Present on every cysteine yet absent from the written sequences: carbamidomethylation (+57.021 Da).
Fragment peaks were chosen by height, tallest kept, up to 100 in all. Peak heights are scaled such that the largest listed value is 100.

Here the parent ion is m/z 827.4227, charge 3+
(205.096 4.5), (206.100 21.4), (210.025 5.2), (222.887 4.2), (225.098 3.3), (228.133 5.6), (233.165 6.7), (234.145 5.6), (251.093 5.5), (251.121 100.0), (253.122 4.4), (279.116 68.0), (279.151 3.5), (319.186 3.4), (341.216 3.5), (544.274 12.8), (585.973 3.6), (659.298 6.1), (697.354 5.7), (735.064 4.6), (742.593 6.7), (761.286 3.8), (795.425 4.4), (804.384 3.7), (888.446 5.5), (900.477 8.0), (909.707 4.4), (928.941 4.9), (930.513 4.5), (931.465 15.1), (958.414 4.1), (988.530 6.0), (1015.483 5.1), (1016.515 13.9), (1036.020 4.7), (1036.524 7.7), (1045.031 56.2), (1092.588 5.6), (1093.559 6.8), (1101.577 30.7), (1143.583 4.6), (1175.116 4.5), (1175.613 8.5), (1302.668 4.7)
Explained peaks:
ion	m/z
y2 +SK	234.145
y4 +YF	544.274
y5 +D	659.298
y7 +LK	900.477
y9 +KD	1143.583
y15++	931.465
y17++ +GL	1016.515
y18++ +G	1045.031
y19++ +I	1101.577
y20++ +F	1175.116
b2 +MF	279.116
y18-H2O++	1036.020
y18-NH3++	1036.524
y19-H2O++	1092.588
a2	251.121
int. IGG	228.133
int. IGGL	341.216
y20++ isotope	1175.613
ID: MFIGGLSWDTTKKDLKDYFSK
ID confidence: 99%
Could also be: n/a
Modified residues: none | Cleavages seen: 10 of 20 | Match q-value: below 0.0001 | Source protein: Heterogeneous nuclear ribonucleoprotein D0 (HNRNPD, Q14103) | Protein positions: 99-119 | Observed mass: 2479.246 Da | Stretches of unproven order: G5-L6, S7-K12, K13-D14, L15-K16, Y18-F19, S20-K21

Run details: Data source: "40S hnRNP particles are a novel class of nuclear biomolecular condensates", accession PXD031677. Biological source: Homo sapiens. The protease used was trypsin.